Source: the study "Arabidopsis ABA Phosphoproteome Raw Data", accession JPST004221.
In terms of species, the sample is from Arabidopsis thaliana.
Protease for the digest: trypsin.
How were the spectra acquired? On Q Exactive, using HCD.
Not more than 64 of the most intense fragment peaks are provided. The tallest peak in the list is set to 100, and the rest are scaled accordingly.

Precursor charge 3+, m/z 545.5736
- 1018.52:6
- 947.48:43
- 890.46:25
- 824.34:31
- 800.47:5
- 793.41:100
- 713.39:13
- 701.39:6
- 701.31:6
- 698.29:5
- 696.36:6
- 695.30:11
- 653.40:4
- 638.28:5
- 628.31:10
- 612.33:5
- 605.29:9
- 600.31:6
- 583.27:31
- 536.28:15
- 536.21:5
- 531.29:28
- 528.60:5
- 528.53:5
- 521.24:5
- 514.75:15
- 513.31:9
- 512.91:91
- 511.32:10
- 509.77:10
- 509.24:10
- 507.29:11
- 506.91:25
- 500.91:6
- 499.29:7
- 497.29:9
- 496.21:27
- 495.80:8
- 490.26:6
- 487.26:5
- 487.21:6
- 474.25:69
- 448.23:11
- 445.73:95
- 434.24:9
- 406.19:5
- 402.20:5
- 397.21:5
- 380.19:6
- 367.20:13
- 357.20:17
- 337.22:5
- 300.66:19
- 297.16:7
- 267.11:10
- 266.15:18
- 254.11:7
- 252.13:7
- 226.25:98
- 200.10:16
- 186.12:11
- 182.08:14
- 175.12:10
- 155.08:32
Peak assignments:
y1 175.12
y4 434.24
y5 531.29
y5 2+ 266.15
y6 698.29
y7 2+ 406.19
b2 267.11
b3 380.19
b4 509.24
b5 638.28
b6 695.30
b7 824.34
y6-H3PO4 600.31
y6-H3PO4 2+ 300.66
y7-H3PO4 713.39
y7-H3PO4 2+ 357.20
y10-H3PO4 2+ 514.75
parent-H3PO4 3+ 512.91
Top hit: HELEEGELS[Phospho]PTASR
Est. probability: 99%
Modifications: phosphorylation on S9 | Calculated mass: 1633.6985 Da | Precursor mass error: +0.3 ppm | Cleavages seen: 10 of 13